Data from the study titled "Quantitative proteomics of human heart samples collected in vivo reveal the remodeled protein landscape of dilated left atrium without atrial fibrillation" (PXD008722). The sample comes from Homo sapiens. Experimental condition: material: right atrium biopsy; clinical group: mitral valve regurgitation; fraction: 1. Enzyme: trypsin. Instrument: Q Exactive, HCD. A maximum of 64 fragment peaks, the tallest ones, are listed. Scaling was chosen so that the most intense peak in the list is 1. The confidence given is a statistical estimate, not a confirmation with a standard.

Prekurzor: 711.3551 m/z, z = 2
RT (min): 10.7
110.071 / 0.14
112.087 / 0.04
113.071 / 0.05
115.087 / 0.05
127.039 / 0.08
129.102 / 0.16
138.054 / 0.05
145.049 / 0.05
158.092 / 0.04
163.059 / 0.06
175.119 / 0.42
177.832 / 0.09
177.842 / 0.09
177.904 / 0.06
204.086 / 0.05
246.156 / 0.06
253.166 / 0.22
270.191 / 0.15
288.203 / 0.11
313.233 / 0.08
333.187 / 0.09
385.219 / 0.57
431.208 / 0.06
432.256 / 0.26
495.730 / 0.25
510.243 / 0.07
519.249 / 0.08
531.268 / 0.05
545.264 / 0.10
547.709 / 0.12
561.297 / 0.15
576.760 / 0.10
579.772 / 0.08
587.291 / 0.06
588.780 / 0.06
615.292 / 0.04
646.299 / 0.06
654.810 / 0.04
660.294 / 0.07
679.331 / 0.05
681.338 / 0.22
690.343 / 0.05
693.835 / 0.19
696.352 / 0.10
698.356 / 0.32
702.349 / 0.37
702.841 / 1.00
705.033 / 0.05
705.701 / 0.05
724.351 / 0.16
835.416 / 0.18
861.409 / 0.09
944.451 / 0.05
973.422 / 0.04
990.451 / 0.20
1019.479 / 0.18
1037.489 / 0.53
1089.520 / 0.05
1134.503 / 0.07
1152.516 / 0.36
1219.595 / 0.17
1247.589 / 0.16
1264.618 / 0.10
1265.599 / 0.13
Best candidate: LRDW[Oxidation]HHEVSAR
Confidence: good, 90%
Mods: oxidation on W4
Formula: C61H92N22O18
Error: -0.2 ppm
Intensity explained: 77%
Bond coverage: 10 of 10
Neutral mass: 1420.696 Da
Residues whose order the peaks leave open: none
Matched peaks:
| m/z | ion |
|---|---|
| 110.071 | Imm-H |
| 112.087 | Imm-R-NH3 |
| 158.092 | y1-NH3 |
| 175.119 | y1 |
| 246.156 | y2 |
| 253.166 | b2-NH3 |
| 270.191 | b2 |
| 333.187 | y3 |
| 385.219 | b3 |
| 431.208 | b6²⁺ |
| 432.256 | y4 |
| 495.730 | b7²⁺ |
| 510.243 | y8-H2O²⁺ |
| 519.249 | y8²⁺ |
| 545.264 | b8²⁺ |
| 561.297 | y5 |
| 576.760 | y9²⁺ |
| 579.772 | b9-H2O²⁺ |
| 587.291 | b4 |
| 588.780 | b9²⁺ |
| 615.292 | b10-H2O²⁺ |
| 646.299 | y10-NH3²⁺ |
| 654.810 | y10²⁺ |
| 696.352 | a5 |
| 698.356 | y6 |
| 702.349 | parent-H2O²⁺ |
| 702.841 | parent-NH3²⁺ |
| 724.351 | b5 |
| 835.416 | y7 |
| 861.409 | b6 |
| 973.422 | b7-NH3 |
| 990.451 | b7 |
| 1019.479 | y8-H2O |
| 1037.489 | y8 |
| 1089.520 | b8 |
| 1134.503 | y9-H2O |
| 1152.516 | y9 |
| 1219.595 | a10 |
| 1247.589 | b10 |